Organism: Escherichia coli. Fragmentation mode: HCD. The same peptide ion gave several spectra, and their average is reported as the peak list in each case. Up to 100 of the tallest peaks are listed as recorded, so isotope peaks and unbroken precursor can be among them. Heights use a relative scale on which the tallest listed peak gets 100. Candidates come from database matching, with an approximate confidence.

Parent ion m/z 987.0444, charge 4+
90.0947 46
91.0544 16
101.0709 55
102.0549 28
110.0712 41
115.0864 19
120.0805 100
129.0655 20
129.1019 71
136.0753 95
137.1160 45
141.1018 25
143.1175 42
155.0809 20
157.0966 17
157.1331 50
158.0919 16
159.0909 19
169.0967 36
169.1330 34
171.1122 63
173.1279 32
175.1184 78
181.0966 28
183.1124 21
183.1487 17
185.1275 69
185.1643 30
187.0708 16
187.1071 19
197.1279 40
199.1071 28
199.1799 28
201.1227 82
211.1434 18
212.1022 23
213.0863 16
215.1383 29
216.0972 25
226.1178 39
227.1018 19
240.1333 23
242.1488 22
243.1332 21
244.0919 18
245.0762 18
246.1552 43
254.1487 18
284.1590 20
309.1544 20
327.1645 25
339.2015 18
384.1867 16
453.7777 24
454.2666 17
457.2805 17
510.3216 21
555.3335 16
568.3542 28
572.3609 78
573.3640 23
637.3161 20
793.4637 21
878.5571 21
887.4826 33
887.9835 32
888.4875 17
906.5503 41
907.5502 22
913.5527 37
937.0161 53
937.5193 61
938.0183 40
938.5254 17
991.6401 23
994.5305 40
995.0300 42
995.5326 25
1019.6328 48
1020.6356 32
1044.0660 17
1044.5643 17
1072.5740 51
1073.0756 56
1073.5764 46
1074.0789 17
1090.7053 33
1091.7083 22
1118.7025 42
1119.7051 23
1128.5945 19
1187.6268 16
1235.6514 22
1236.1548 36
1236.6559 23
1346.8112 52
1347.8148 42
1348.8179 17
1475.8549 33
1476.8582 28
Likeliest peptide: ALLNRPQLLVLDEPTQGVDVNGQVALYDLIDQLRR 0.99
Modified residues: none; Matched intensity: 57%; Protein's organism: Escherichia coli; Stretches of unproven order: A1-L2, L3-R5, P6-Q7, L11-D12, P14-Q16, N21-Q23, V24-D28, L29-D31, Q32-R34
Labelled peaks: {"175.1184": "y1", "572.3609": "y4", "913.5527": "y7", "457.2805": "y7++", "887.4826": "y15++", "937.0161": "y16++", "994.5305": "y17++", "1044.0660": "y18++", "1072.5740": "y19++", "1235.6514": "y22++", "185.1275": "b2", "568.3542": "b5", "793.4637": "b7", "906.5503": "b8", "453.7777": "b8++", "1019.6328": "b9", "510.3216": "b9++", "1118.7025": "b10", "1346.8112": "b12", "1475.8549": "b13", "1236.1548": "b23++", "158.0919": "y1-NH3", "555.3335": "y4-NH3", "157.1331": "a2", "878.5571": "a8", "991.6401": "a9", "1090.7053": "a10", "309.1544": "internal-PTQ-H2O", "327.1645": "internal-PTQ", "339.2015": "internal-PQL", "384.1867": "internal-PTQG", "101.0709": "Q immonium", "102.0549": "E immonium", "136.0753": "Y immonium", "573.3640": "y4 iso1", "887.9835": "y15++ iso1", "888.4875": "y15++ iso2", "907.5502": "b8 iso1", "937.5193": "y16++ iso1", "938.0183": "y16++ iso2", "938.5254": "y16++ iso3", "995.0300": "y17++ iso1", "995.5326": "y17++ iso2", "1020.6356": "b9 iso1", "1044.5643": "y18++ iso1", "1073.0756": "y19++ iso1", "1073.5764": "y19++ iso2", "1074.0789": "y19++ iso3", "1091.7083": "a10 iso1", "1119.7051": "b10 iso1", "1236.6559": "b23++ iso1", "1347.8148": "b12 iso1", "1348.8179": "b12 iso2", "1476.8582": "b13 iso1"}